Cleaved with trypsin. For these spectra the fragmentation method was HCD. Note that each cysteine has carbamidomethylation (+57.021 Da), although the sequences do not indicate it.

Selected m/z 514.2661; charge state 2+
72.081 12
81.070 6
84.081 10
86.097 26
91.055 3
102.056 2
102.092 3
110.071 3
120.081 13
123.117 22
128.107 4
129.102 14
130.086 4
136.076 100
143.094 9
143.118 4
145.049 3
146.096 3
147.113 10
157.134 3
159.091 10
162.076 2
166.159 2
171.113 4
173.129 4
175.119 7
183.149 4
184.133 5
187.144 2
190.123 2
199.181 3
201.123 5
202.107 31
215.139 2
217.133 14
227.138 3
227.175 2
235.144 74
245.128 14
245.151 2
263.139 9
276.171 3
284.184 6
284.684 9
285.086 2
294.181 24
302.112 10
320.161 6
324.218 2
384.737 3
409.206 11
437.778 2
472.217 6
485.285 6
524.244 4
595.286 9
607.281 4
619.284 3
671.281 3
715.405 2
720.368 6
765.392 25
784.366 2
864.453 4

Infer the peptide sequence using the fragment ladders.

The precursor at m/z 514.2661, charge 2+, has a neutral mass of 1026.518 Da.

From the C-terminus, the y series, with water plus one proton (19.018) as its origin:
y1 147.113: +128.095 = K
y2 294.181: +147.068 = F
y3 409.206: +115.025 = D
y4 595.286: +186.080 = W
y6 765.392: +170.106 = a gap, perhaps A + V, or G + L/I
y7 864.453: +99.061 = V
MH+ minus the last y ion: 163.07 = Y

b-ion ladder, read starting at the N-terminus, from a single proton (1.007):
b2 263.139: +262.132 = a gap, perhaps V + Y
b3 320.161: +57.022 = G

Between the cleavages of b 320.161 and y 595.286, by the precursor mass: 113.09 = L/I

The matched sequence, YVGLWDFK, has a theoretical mass of 1026.517 Da. Caveat: nothing in these steps tells L from I.

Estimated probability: 99%
Peak annotations:
y1	147.113
y2	294.181
y3	409.206
y4	595.286
y6	765.392
y7	864.453
b2	263.139
b3	320.161
y1-18	129.102
y1-17	130.086
y2-18	276.171
b2-18	245.128
a2	235.144
int(GL-28)	143.118
int(GL)	171.113
int(WD)	302.112
int(GLWD)	472.217
imm. V	72.081
imm. K-17	84.081
imm. L/I	86.097
imm. F	120.081
imm. Y	136.076
imm. W	159.091